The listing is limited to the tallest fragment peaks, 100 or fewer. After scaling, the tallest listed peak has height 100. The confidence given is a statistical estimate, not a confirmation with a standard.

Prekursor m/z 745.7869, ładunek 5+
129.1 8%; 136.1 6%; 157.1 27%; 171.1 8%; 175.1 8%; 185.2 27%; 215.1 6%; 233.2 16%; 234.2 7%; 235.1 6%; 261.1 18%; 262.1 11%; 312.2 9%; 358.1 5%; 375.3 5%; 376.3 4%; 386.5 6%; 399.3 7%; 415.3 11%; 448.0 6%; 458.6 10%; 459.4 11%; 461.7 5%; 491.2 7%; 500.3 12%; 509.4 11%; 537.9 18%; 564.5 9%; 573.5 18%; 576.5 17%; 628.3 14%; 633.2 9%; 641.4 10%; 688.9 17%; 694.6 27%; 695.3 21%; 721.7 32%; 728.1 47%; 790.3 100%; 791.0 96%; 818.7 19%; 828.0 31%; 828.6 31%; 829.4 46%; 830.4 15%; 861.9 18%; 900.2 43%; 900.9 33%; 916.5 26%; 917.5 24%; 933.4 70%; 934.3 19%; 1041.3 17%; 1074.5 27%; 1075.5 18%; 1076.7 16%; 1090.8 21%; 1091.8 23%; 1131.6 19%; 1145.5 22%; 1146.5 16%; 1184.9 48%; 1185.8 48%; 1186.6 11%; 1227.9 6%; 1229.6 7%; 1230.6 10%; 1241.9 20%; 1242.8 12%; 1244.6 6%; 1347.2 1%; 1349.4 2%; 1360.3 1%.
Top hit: VRQEKPALEYQMRPLGPSVMGLVAGTSGGSQTSHR [almost certain, 99%]
Modified residues: none
Calculated monoisotopic mass: 3723.8937 Da
Bond coverage: 17 of 34
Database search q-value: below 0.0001
From protein: APC membrane recruitment protein 1 (Amer1, Q7TS75)
Position in protein: 649-683
Order not fixed by the main ion series: V1-K5, P6-L8, E9-S18, M20-G21
Interpreted peaks: 175.1 [y1] | 312.2 [y2] | 399.3 [y3] | 500.3 [y4] | 628.3 [y5] | 358.1 [y6^2] | 829.4 [y8] | 415.3 [y8^2] | 916.5 [y9] | 509.4 [y10^2] | 1074.5 [y11] | 537.9 [y11^2] | 1145.5 [y12] | 573.5 [y12^2] | 1244.6 [y13] | 641.4 [b5] | 461.7 [b8^2] | 1041.3 [b18^2] | 694.6 [b18^3] | 1090.8 [b19^2] | 1184.9 [b21^2] | 790.3 [b21^3] | 828.0 [b22^3] | 157.1 [y1-H2O or y2^2] | 136.1 [imm. Y] | 830.4 [y8+i] | 1075.5 [y11+i] | 1146.5 [y12+i]

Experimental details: Sample species: Mus musculus. Nuclear extracts, anti-FLAG M2 magnetic bead IP, on-bead trypsin/LysC digestion, C18 StageTip desalting; nano-LC on 50 cm C18 column, 100 min gradient, Orbitrap Fusion with HCD fragmentation and ion trap MS2; label-free quantification. Recorded for this sample: strain: TX1072 female embryonic stem cell line or derived clone; material: embryonic stem cell nuclear extract; extract: anti-FLAG immunoprecipitation, on-bead digest. Proteolytic enzyme: trypsin. Instrument and fragmentation method: Orbitrap Fusion, HCD. Fragment masses are of low resolution, good to about 0.5 m/z.